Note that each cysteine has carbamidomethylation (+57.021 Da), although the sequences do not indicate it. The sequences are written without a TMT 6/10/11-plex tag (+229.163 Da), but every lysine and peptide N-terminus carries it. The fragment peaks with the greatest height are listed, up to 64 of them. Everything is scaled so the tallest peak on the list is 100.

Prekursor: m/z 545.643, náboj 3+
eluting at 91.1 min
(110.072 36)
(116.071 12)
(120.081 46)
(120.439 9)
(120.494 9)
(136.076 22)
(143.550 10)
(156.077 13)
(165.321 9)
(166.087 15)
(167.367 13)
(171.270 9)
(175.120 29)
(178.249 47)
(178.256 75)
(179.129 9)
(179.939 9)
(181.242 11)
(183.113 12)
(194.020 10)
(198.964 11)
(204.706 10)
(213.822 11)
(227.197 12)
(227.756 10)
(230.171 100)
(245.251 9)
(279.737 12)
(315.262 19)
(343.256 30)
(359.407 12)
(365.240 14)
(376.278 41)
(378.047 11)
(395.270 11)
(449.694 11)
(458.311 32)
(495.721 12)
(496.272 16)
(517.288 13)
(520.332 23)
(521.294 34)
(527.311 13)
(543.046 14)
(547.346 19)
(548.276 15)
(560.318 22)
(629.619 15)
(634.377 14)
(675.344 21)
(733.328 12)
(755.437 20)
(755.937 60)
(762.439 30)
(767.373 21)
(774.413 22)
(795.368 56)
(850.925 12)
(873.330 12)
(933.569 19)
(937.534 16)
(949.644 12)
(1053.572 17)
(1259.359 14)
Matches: {"LGFSQVVDGQSIR": "99%"}
Modified residues: only the fixed ones | Chemical formula: C69[13C]4H120N19[15N]O22 | Theoretical neutral mass: 1633.8991 Da | Matched intensity: 27% | Bonds covered: 8 of 12 | From protein: Methyltransferase FkbM family (Dhaf_4174, B8FTU0) | Taxon: Desulfitobacterium hafniense | Observed mass: 1633.907 Da | Order not shown by the fragments: G2-F3, G9-I12
Ions assigned: 175.120 -> y1 | 560.318 -> y5 | 675.344 -> y6 | 774.413 -> y7 | 343.256 -> b1 | 547.346 -> b3 | 634.377 -> b4 | 762.439 -> b5 | 315.262 -> a1 | 120.081 -> imm. F | 230.171 -> whole tag

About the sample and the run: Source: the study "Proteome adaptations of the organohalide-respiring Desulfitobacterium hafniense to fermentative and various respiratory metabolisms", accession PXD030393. Derived from Desulfitobacterium hafniense DCB-2. The sample: strain: DCB-2; material: cells; extract: OFF-Gel peptide fraction; fraction: 04. Cleavage enzyme: trypsin. Fragmentation was carried out by HCD, with Orbitrap Fusion Lumos as the instrument.